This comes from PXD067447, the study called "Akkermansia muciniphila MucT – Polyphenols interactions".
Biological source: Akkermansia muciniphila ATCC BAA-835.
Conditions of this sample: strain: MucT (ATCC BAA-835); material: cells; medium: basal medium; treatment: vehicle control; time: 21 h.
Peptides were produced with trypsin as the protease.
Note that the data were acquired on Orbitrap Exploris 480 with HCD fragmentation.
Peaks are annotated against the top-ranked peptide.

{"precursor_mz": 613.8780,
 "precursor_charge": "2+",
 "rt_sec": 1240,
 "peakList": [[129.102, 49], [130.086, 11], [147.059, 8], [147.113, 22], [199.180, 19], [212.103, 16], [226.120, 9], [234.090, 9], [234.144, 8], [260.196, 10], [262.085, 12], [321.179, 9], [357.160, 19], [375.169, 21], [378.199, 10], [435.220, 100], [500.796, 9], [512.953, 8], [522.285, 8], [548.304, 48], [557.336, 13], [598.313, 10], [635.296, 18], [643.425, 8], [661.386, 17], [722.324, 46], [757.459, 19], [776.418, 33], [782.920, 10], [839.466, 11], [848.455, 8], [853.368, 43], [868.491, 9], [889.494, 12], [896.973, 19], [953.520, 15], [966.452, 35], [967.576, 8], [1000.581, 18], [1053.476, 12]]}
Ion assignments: 147.113 [y1], 260.196 [y2], 757.459 [y8], 1000.581 [y10], 500.796 [y10(2+)], 557.336 [y11(2+)], 868.491 [b9], 129.102 [y1-H2O], 130.086 [y1-NH3], 199.180 [a2]
Best candidate: ILDKNAAAAVLK
Confidence in the match: 99%
Matched intensity: 23% | Protein match: Peptidyl-prolyl cis-trans isomerase (Amuc_0949, B2UQP6) | Position in protein: 169-180 | Residues the ladder does not order: D3-K4, N5-A9